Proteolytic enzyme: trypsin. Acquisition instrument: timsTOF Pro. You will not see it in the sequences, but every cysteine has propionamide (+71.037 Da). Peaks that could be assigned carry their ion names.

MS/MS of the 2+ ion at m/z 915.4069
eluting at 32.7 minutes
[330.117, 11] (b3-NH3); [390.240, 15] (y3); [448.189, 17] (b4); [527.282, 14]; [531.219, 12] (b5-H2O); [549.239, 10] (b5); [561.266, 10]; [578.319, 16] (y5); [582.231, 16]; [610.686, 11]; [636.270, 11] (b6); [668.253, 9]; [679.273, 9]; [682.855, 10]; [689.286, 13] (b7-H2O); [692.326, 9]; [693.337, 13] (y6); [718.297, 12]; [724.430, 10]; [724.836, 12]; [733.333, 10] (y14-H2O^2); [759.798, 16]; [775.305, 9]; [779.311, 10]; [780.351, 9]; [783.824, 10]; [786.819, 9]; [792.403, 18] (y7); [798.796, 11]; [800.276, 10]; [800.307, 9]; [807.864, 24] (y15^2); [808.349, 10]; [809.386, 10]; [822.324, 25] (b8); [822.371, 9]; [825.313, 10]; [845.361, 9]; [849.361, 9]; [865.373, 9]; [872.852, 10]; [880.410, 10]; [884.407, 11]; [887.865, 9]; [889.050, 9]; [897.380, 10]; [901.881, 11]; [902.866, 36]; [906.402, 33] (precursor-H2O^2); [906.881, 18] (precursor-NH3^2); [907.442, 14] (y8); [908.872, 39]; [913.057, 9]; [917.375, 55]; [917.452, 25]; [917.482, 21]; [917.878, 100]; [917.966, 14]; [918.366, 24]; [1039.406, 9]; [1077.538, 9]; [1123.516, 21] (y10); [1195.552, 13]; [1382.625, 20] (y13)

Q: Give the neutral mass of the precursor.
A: 1828.799 Da; that is (m/z − 1.00728) times 2.

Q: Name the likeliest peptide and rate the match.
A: SQMTTSADTDVDTSKDK
Estimated probability: 0.99
Competing matches: none found

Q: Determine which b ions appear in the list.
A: b4, b5, b6 and b8.

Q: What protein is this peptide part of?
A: Beta-adducin (ADD2, P35612), residues 667 to 683.

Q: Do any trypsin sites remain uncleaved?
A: Cleavage was missed after K15, for a total of 1.